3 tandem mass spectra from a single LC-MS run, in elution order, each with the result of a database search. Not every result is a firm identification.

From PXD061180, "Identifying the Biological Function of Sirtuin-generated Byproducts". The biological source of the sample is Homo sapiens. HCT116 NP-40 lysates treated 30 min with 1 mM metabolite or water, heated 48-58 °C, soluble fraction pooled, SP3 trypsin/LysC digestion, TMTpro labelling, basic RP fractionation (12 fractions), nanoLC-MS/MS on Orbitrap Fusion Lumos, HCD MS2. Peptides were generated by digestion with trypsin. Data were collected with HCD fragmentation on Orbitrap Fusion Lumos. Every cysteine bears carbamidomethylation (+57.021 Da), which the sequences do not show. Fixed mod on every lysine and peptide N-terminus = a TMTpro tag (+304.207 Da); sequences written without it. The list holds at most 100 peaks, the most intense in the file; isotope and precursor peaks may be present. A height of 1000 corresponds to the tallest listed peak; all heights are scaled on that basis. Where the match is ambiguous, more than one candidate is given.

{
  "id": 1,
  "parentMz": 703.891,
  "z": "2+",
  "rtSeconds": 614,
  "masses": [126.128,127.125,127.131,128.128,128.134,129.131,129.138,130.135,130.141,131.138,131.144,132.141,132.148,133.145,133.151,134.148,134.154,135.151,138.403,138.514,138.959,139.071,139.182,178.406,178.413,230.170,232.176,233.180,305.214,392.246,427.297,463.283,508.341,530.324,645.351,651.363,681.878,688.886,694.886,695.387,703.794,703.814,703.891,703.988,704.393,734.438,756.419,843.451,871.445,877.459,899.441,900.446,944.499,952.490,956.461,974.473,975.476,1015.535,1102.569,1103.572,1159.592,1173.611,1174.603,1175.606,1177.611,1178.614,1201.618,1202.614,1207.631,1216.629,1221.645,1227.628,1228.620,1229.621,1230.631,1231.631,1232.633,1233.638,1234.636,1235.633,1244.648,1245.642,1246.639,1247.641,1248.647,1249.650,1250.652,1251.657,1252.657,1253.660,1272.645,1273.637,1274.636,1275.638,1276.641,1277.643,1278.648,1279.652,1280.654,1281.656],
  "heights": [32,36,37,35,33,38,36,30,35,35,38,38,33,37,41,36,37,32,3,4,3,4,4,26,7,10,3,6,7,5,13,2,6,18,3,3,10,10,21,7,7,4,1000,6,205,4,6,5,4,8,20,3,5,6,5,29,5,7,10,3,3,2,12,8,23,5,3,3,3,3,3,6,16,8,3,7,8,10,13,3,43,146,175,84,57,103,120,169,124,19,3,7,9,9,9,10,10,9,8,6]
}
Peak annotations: y2 +GK at 508.34; y4 +PE(na) at 756.42; y5 +S at 843.45; y6 +T at 944.50; y7 +A at 1015.54; b1 +S at 392.25; b2 +A at 463.28; b4 +TS at 651.36; b6 +PE(na) at 899.44; b7 +G at 956.46; a6 at 871.45; parent-H2O++ at 694.89; parent++ at 703.89; tag ion at 305.21; tag reporter at 126.13; tag reporter at 127.13; tag reporter at 127.13; tag reporter at 128.13; tag reporter at 128.13; tag reporter at 129.13; tag reporter at 129.14; tag reporter at 130.14; tag reporter at 130.14; tag reporter at 131.14; tag reporter at 131.14; tag reporter at 132.14; tag reporter at 132.15; tag reporter at 133.15; tag reporter at 133.15; tag reporter at 134.15; tag reporter at 134.15; tag reporter at 135.15; parent-H2O++ M+1 at 695.39; parent++ M+1 at 704.39; b6 M+1 at 900.45
Possible peptides:
1) SATSPEGK with a sodium ion in place of a proton (+21.982 Da) (unlocalised), probability 0.40

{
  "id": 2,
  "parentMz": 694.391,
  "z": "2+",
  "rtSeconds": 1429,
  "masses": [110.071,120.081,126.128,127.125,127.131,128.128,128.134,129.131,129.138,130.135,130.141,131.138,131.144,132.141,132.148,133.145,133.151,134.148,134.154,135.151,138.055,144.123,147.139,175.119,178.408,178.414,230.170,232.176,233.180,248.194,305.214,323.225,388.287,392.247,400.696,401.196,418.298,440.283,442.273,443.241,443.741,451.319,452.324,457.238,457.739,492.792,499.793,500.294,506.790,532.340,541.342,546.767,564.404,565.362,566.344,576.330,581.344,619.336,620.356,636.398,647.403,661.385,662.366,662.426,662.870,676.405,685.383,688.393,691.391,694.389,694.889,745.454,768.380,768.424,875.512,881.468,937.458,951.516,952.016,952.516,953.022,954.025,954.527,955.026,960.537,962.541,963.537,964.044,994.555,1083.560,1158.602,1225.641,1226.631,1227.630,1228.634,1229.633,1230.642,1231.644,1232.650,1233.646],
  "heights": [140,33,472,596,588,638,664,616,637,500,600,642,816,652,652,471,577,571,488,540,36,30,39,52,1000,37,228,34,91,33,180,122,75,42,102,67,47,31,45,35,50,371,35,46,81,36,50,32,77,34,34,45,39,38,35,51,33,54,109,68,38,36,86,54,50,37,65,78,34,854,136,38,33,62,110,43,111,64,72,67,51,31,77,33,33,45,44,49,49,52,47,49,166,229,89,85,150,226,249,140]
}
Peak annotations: y1 +K at 451.32; y2 +D at 566.34; y4 +AM at 768.42; b1 +S at 392.25; b3 +LD at 620.36; b4 +A at 691.39; b6 +MD at 937.46; parent-H2O++ at 685.38; parent++ at 694.39; tag ion at 305.21; tag reporter at 126.13; tag reporter at 127.13; tag reporter at 127.13; tag reporter at 128.13; tag reporter at 128.13; tag reporter at 129.13; tag reporter at 129.14; tag reporter at 130.14; tag reporter at 130.14; tag reporter at 131.14; tag reporter at 131.14; tag reporter at 132.14; tag reporter at 132.15; tag reporter at 133.15; tag reporter at 133.15; tag reporter at 134.15; tag reporter at 134.15; tag reporter at 135.15; y1 M+1 at 452.32; parent++ M+1 at 694.89
Possible peptides:
1) SLDAMDK, probability 0.65

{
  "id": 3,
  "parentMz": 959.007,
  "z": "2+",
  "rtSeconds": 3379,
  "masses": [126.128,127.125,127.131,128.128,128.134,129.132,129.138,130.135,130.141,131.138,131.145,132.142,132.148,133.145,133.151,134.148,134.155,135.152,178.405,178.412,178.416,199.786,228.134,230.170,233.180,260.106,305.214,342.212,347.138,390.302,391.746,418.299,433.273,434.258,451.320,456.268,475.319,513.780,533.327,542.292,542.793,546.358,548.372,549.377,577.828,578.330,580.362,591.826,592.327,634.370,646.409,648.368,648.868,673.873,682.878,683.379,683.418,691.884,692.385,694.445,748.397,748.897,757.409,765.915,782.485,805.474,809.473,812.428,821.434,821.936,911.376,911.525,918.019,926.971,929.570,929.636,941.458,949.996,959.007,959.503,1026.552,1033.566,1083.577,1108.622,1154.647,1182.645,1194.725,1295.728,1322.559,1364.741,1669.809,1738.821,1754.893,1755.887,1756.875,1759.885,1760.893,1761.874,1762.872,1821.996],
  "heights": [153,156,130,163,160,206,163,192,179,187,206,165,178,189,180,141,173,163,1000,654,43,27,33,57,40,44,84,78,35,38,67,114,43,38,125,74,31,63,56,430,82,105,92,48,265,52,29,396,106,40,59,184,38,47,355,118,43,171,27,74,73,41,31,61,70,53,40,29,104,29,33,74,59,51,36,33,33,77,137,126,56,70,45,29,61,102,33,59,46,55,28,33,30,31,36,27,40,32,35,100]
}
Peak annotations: b1 +L at 418.30; b2 +Q at 546.36; b3 +H at 683.42; b4 +V at 782.49; b5 +E at 911.53; b6 +D at 1026.55; b7 +G at 1083.58; b7++ at 542.29; b8 +V at 1182.65; b8++ at 591.83; b9 +L at 1295.73; b9++ at 648.37; b10++ +S at 691.88; b11++ +M at 757.41; b12++ +Q at 821.43; b10-H2O at 1364.74; b10-H2O++ at 682.88; b11-H2O++ at 748.40; b12-H2O++ at 812.43; a1 at 390.30; a8 at 1154.65; parent-H2O++ at 950.00; parent++ at 959.01; SMQ internal at 347.14; tag ion at 305.21; tag reporter at 126.13; tag reporter at 127.13; tag reporter at 127.13; tag reporter at 128.13; tag reporter at 128.13; tag reporter at 129.13; tag reporter at 129.14; tag reporter at 130.14; tag reporter at 130.14; tag reporter at 131.14; tag reporter at 131.15; tag reporter at 132.14; tag reporter at 132.15; tag reporter at 133.15; tag reporter at 133.15; tag reporter at 134.15; tag reporter at 134.16; tag reporter at 135.15; b7++ M+1 at 542.79; b8++ M+1 at 592.33; b9++ M+1 at 648.87; b10-H2O++ M+1 at 683.38; b10++ M+1 at 692.39; b11-H2O++ M+1 at 748.90; b12++ M+1 at 821.94; parent++ M+1 at 959.50
Possible peptides:
1) LQHVEDGVLSMQVAS, probability 0.99
Theoretical neutral mass: 1915.9998 Da | Bond coverage: 12 of 14 | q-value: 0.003 | Termini: one end was not made by the enzyme | Residues the ladder does not order: V13-S15